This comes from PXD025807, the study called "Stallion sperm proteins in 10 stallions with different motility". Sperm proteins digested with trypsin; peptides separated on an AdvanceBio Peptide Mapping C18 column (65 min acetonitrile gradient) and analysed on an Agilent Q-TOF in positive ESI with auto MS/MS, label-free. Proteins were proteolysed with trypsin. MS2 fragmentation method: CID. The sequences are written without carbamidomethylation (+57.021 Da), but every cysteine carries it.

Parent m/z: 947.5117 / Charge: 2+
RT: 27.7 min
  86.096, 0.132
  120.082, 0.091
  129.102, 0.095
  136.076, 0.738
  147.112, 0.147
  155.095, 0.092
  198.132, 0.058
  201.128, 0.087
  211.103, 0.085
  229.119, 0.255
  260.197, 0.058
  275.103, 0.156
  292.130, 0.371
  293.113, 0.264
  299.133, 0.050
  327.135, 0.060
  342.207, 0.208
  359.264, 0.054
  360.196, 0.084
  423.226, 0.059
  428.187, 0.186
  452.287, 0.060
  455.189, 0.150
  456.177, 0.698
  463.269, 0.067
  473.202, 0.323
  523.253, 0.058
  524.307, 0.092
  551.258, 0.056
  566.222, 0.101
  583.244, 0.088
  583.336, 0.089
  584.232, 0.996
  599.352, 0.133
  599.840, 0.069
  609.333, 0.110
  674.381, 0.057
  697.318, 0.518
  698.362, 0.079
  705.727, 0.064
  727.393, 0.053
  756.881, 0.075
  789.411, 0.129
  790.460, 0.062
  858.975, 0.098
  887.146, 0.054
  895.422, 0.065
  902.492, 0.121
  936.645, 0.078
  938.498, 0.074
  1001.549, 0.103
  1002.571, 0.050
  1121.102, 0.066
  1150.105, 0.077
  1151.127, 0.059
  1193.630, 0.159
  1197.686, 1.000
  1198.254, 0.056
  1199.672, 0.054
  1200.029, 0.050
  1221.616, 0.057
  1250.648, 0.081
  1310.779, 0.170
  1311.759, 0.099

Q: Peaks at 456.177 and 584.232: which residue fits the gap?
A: Peak-to-peak difference 128.055; matches glutamine (Q), residue mass 128.059.

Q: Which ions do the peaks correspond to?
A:
ion	m/z
immonium L/I	86.096
y1-H2O+	129.102
immonium Y	136.076
y1+	147.112
int(ID)	229.119
y2+	260.197
b2-H2O+	275.103
int(YQ)	292.130
b2+	293.113
int(YY)	327.135
y3+	359.264
a3+	428.187
int(YYQ)	455.189
b3+	456.177
int(PVVID)	524.307
b4-H2O+	566.222
b4+	584.232
y12++	599.352
y7+	674.381
b5+	697.318
y8+	789.411
y9+	902.492
precursor-H2O++	938.498
y10+	1001.549
y12+	1197.686
y13+	1310.779

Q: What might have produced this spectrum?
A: (+42.01)-SYYQLPVVIDNGSGVIK
How sure: probable, 90%

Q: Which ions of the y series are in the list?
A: y1, y2, y3, y7, y8, y9, y10, y12 and y13.